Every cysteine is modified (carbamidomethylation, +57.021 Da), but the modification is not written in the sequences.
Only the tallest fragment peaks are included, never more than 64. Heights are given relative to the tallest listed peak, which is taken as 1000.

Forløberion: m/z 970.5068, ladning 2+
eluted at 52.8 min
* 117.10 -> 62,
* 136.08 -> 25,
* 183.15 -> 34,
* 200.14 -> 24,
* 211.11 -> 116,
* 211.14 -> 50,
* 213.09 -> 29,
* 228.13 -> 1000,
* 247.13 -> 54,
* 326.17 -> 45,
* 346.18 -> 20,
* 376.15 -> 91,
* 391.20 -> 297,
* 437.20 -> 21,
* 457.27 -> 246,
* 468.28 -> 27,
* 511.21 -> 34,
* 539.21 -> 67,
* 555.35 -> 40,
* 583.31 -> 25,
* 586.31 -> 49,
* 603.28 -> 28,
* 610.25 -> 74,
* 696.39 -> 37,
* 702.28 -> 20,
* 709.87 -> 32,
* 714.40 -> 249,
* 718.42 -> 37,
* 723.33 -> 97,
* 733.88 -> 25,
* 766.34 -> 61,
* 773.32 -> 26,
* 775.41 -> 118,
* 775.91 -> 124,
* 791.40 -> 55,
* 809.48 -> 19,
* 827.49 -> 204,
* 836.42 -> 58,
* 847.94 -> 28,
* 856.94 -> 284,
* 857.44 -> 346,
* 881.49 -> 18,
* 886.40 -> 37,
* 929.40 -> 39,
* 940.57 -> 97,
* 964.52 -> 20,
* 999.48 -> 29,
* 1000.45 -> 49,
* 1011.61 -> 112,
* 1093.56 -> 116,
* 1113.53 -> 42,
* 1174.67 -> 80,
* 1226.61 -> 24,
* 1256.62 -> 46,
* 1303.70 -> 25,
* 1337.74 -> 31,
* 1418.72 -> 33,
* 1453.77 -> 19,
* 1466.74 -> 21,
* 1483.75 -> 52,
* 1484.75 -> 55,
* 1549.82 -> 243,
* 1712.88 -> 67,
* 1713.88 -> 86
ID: VQYPDYYAIIKEPIDL (confidence 99%)
PTMs: none | Mass error: +0.6 ppm
Identified fragments: 247.13 y2, 457.27 y4, 586.31 y5, 714.40 y6, 827.49 y7, 940.57 y8, 1011.61 y9, 1174.67 y10, 1337.74 y11, 1549.82 y13, 775.41 y13++, 1712.88 y14, 856.94 y14++, 228.13 b2, 391.20 b3, 603.28 b5, 766.34 b6, 929.40 b7, 1000.45 b8, 1113.53 b9, 1226.61 b10, 1483.75 b12, 696.39 y6-H2O, 809.48 y7-H2O, 847.94 y14-H2O++, 211.11 b2-NH3, 200.14 a2, 183.15 int. PI-CO, 211.14 int. PI, 213.09 int. PD, 326.17 int. PID, 376.15 int. YPD, 468.28 int. IKEP, 539.21 int. YPDY, 610.25 int. PDYYA, 723.33 int. PDYYAI, 136.08 imm Y, 775.91 y13++ 13C, 857.44 y14++ 13C, 1484.75 b12 13C, 1713.88 y14 13C

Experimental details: The sample: run type: standard. Method used for fragmentation: HCD. Origin: chemical peptide synthesis.